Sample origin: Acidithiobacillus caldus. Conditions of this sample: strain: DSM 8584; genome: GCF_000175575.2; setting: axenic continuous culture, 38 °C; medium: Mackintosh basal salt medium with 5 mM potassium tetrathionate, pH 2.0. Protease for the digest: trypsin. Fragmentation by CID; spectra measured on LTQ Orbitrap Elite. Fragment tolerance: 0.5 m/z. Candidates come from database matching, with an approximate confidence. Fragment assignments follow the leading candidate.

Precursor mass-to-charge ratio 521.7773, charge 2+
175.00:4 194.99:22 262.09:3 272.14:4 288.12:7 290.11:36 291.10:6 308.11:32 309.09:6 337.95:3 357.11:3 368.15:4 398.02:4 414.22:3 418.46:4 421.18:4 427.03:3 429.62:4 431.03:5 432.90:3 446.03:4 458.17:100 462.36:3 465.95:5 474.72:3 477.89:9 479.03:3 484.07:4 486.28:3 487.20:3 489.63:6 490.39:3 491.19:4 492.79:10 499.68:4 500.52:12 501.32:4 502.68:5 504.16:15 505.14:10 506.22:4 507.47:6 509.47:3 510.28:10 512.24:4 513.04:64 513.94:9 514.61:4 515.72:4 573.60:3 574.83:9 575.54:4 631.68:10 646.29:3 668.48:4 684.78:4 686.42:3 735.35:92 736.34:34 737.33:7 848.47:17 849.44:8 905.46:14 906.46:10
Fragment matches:
175.00	y1
735.35	y7
368.15	y7^2
848.47	y8
905.46	y9
194.99	b2
308.11	b3
290.11	b3-H2O
513.04	p-H2O^2
736.34	y7 M+1
849.44	y8 M+1
906.46	y9 M+1
ID: HGLPTAAYGR
Reliability: firm
Molecular formula: C46H71N15O13; Precursor error: +4.3 ppm; Share of listed intensity explained: 48%; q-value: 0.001; Precursor neutral mass: 1041.540 Da; Order not fixed by the main ion series: P4-G9